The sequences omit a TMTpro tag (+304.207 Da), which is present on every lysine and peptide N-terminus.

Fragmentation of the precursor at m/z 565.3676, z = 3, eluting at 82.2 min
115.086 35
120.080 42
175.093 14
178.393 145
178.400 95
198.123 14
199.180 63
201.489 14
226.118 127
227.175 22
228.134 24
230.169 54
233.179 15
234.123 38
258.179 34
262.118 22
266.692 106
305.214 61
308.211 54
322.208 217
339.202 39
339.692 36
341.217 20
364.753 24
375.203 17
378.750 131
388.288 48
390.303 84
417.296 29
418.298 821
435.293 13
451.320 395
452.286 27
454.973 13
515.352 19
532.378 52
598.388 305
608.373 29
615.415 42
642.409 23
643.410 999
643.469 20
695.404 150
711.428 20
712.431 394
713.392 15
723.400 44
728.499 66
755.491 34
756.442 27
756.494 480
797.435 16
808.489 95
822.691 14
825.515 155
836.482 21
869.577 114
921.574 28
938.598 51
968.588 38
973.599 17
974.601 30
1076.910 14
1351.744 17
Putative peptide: IPQILLNFK
Conf.: very strong
Formula: C69[13C]14H138N14[15N]4O18
Theoretical neutral mass: 1693.0788 Da
Explained intensity: 76%
Backbone bonds with an ion: 8 of 8
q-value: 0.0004
From protein: Vacuolar lysine transporter YPQ1 (YPQ1, Q12010)
Species: Saccharomyces cerevisiae
Observed mass: 1693.081 Da
Annotated peaks:
120.080 immonium F
198.123 int(PQ-CO)
199.180 int(IL-CO)
226.118 int(PQ)
227.175 int(IL)
228.134 int(LN)
234.123 int(NF-CO)
262.118 int(NF)
305.214 intact tag
339.202 int(PQI)
341.217 int(LLN)
375.203 int(LNF)
390.303 a1
418.298 b1
451.320 y1
452.286 int(PQIL)
515.352 b2
598.388 y2
615.415 a3
643.410 b3
695.404 y3-NH3
712.431 y3
728.499 a4
756.494 b4
808.489 y4-NH3
825.515 y4
869.577 b5
921.574 y5-NH3
938.598 y5

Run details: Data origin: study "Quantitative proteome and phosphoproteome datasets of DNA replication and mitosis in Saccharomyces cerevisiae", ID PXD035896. Organism(s): Saccharomyces cerevisiae. Sample details: strain: W303; material: cells; genotype: wild type; medium: YEPD (yeast extract, peptone, glucose); method: TMT isobaric labelling. The peptides come from proteins digested with trypsin. Fragmentation used: HCD.